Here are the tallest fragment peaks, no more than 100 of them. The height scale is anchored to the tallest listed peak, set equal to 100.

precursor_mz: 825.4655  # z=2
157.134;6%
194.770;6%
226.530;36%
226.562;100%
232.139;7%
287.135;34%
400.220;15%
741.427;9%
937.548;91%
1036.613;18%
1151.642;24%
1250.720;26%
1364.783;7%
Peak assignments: y(2) +GR = 232.14, y(7) = 741.43, y(9) +PV = 937.55, y(10) +V = 1036.61, y(11) +D = 1151.64, y(12) +V = 1250.72, b(3) +TGQ = 287.14, b(4) +I = 400.22
Rank 1: TGQIVDVPVGPELLGR
Reliability: 90%
Mods: none
Calculated mass: 1648.9148 Da
Bonds covered: 7 of 15
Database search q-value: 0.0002
Order taken from the database: T1-Q3, P8-V9, G10-L14, G15-R16

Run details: Organism(s): Fomitopsis pinicola. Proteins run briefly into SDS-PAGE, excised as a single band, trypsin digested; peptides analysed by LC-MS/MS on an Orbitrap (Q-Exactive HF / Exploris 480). Enzyme: trypsin. Which instrument? Orbitrap Exploris 480.